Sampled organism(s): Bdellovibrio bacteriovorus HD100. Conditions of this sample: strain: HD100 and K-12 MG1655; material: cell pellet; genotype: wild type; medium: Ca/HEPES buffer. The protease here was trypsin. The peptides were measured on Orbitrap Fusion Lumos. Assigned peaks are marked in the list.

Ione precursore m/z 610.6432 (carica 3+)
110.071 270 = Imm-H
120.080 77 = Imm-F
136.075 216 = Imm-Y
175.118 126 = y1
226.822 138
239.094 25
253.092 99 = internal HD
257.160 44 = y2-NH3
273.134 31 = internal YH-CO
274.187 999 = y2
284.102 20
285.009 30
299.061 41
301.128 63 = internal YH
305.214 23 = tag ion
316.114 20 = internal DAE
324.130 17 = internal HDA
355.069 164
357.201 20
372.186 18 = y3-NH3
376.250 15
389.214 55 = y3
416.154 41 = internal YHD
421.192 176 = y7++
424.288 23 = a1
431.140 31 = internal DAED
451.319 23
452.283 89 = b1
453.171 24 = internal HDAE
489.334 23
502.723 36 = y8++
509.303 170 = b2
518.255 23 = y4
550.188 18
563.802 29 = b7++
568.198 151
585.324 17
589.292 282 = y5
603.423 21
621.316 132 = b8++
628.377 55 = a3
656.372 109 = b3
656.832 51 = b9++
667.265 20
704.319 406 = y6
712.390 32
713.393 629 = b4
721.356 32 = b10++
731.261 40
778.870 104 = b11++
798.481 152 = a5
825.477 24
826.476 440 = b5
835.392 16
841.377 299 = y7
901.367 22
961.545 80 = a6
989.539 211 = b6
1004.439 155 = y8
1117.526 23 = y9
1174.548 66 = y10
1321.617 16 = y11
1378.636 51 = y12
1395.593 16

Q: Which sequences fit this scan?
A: (tmtpro)-FGFGLYHDAEDVR
Conf.: almost certain, 99%
Also possible: -